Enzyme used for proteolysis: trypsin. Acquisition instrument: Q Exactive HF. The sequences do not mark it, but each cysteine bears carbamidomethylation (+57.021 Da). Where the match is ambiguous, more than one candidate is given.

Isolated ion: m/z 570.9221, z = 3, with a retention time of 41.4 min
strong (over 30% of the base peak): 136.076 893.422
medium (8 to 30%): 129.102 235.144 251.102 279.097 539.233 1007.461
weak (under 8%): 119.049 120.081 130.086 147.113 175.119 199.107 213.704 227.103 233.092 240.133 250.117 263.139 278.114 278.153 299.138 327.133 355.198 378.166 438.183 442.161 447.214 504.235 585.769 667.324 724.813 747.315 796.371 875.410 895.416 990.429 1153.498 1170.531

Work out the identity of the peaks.
147.113,y1 +K
278.153,y2 +M
438.183,y3 +C
539.233,y4 +T
667.324,y5 +K
796.371,y6 +E
893.422,y7 +P
447.214,y7(2+)
1007.461,y8 +N
504.235,y8(2+)
1170.531,y9 +Y
585.769,y9(2+)
724.813,y11(2+) +DY
263.139,b2 +VY
378.166,b3 +D
129.102,y1-18
130.086,y1-17
875.410,y7-18
990.429,y8-17
1153.498,y9-17
235.144,a2
199.107,internal-PE-28
227.103,internal-PE
250.117,internal-YN-28
251.102,internal-YD-28
278.114,internal-YN
279.097,internal-YD
299.138,internal-YY-28
327.133,internal-YY
355.198,internal-PEK
442.161,internal-YDY
747.315,internal-PEKTCM
136.076,immonium Y

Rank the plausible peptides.
VYDYYNPEKTCMK (99%)

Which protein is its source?
NTR domain-containing protein (DPMN_172131, A0A9D4E2J1), residues 1545 to 1557.